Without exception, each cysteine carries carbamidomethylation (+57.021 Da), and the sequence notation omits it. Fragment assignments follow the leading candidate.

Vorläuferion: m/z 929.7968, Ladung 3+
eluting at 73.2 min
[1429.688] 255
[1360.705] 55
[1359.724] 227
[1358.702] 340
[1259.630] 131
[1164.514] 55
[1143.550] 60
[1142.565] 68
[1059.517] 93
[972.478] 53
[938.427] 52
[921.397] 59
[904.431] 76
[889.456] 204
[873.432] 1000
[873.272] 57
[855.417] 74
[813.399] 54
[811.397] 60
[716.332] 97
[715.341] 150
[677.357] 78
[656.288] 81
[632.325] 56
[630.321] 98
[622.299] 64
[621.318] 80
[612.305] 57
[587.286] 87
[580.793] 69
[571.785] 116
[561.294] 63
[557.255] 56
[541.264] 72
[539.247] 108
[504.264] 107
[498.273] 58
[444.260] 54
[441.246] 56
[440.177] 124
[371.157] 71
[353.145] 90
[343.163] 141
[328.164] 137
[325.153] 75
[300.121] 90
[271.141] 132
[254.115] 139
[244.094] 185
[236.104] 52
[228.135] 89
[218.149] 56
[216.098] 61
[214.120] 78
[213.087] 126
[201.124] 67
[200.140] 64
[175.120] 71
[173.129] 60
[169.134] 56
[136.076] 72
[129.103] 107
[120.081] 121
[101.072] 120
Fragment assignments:
218.149  y2 +AK
561.294  y5 +VED
632.325  y6 +A
873.432  y9 +PGS
1059.517  y11 +SV
1429.688  y15
715.341  y15(2+)
271.141  b3 +AAQ
622.299  b6 +VDH
889.456  b9 +PGL
580.793  b12(2+) +PSS
1259.630  b13 +V
630.321  b13(2+)
1358.702  b14 +V
129.103  y1-H2O
200.140  y2-H2O
201.124  y2-NH3
855.417  y9-H2O
254.115  b3-NH3
1142.565  b12-H2O
1143.550  b12-NH3
571.785  b12-H2O(2+)
621.318  b13-H2O(2+)
213.087  int(PD)
216.098  int(GSA)
228.135  int(QV)
300.121  int(PDS)
343.163  int(QVD)
371.157  int(PDSA)
541.264  int(PGSAVE)
557.255  int(PDSASV)
101.072  imm Q
Top candidate: AAQVDHPGLPSSVVPDSASVPGSAVEDAK - probable, 90%
Mods: none | Formula: C119H191N33O44 | Theoretical neutral mass: 2786.3723 Da | Protein: RNA uridylyltransferase (AXG93_1633s1070, A0A176VSR3) | Species: Marchantia polymorpha | Precursor neutral mass: 2786.369 Da | Termini: one end was not made by the enzyme

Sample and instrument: The sample was taken from Marchantia polymorpha. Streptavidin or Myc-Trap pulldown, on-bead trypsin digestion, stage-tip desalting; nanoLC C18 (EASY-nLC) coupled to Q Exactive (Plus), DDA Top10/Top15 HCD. The peptides come from proteins digested with trypsin. Note that the data were acquired on Q Exactive with HCD fragmentation.